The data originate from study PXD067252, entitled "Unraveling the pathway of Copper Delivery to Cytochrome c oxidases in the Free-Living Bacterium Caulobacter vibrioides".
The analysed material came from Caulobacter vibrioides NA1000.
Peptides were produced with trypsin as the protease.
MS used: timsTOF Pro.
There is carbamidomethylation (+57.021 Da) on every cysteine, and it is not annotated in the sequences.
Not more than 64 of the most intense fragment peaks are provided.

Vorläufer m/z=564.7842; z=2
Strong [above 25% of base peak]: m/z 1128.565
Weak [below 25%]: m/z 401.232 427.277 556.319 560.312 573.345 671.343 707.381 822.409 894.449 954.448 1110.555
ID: [Gln->pyro-Glu]-QSELDELRR (0.90)
Modifications: cyclisation to pyroglutamate on the N-terminus
Error: -2.9 ppm
Matched intensity: 92%
Backbone bonds with an ion: 3 of 8
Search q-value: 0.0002
From protein: Sec-independent protein translocase protein TatB (tatB, B8GX56)
Species: Caulobacter vibrioides
Neutral mass: 1127.554 Da
Order taken from the database: Q1-E3, L4-D5, E6-R8
Fragment matches:
mz,ion
401.232,y6++
427.277,y3-NH3
556.319,y4-NH3
573.345,y4
671.343,y5-NH3
954.448,b8
1128.565,p